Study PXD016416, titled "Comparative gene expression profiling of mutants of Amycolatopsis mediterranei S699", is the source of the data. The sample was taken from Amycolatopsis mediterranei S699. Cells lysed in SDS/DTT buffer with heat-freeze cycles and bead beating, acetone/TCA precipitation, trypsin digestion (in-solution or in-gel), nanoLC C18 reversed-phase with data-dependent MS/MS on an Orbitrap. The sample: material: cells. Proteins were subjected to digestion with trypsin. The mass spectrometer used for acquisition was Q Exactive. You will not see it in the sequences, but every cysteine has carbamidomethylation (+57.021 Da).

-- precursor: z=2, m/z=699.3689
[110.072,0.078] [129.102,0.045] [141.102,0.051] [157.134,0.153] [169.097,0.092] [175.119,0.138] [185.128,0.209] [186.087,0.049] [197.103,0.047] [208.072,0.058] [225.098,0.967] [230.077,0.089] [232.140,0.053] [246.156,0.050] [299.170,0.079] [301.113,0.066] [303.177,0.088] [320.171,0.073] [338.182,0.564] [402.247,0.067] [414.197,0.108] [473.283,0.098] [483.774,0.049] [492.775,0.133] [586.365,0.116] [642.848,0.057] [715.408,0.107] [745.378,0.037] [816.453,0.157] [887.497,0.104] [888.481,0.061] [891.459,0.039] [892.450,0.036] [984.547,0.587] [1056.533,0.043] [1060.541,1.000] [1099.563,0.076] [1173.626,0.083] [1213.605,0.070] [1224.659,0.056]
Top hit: LANDPATELAVAGR - 0.90
Explained intensity: 41%
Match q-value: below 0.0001
Protein match: 2-oxo-4-hydroxy-4-carboxy-5-ureidoimidazoline decarboxylase (RAM_09780, A0A9R0NTN7)
Measured neutral mass: 1396.723 Da
Order taken from the database: L1-A2
What each peak is: 157.134 a2, 175.119 y1, 185.128 b2, 232.140 y2, 299.170 b3, 301.113 int(AND), 303.177 y3, 402.247 y4, 414.197 b4, 473.283 y5, 483.774 y10-H2O^2, 492.775 y10^2, 586.365 y6, 715.408 y7, 816.453 y8, 887.497 y9, 984.547 y10, 1099.563 y11, 1213.605 y12